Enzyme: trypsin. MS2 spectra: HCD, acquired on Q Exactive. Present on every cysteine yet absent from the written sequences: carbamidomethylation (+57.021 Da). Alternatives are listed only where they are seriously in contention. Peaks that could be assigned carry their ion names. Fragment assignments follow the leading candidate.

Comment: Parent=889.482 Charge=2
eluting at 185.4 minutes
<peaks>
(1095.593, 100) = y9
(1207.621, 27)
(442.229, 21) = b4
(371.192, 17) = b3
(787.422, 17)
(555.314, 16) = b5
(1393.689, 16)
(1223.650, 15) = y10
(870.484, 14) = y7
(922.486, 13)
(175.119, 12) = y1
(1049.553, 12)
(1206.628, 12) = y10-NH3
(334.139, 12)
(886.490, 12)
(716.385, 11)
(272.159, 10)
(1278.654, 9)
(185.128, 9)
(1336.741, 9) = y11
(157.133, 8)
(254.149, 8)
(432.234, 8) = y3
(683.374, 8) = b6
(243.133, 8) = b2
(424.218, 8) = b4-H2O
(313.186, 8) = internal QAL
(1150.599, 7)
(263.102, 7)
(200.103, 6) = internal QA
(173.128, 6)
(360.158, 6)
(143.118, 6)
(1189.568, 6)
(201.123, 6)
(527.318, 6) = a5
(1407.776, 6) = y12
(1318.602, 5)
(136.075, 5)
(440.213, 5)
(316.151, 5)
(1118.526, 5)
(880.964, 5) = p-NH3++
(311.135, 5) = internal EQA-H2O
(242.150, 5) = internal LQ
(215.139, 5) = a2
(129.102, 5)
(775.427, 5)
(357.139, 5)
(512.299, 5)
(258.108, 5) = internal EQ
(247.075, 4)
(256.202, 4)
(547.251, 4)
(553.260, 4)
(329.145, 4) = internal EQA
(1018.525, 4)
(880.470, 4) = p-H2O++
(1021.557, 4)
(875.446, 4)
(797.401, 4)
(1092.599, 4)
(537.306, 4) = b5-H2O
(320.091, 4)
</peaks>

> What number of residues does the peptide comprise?
Residues: 15.

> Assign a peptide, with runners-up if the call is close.
LEQALQPQPLLDAWR
Certainty: secure
Probable second peptide in the scan: ALSIDAGTYVAGFSHLR, charge 2, m/z 889.46; its peaks: b2 185.128, b3 272.159, y6 716.385, y7 787.422, y8 886.490, y9 1049.553, y10 1150.599, y11 1207.621, y12 1278.654, y13 1393.689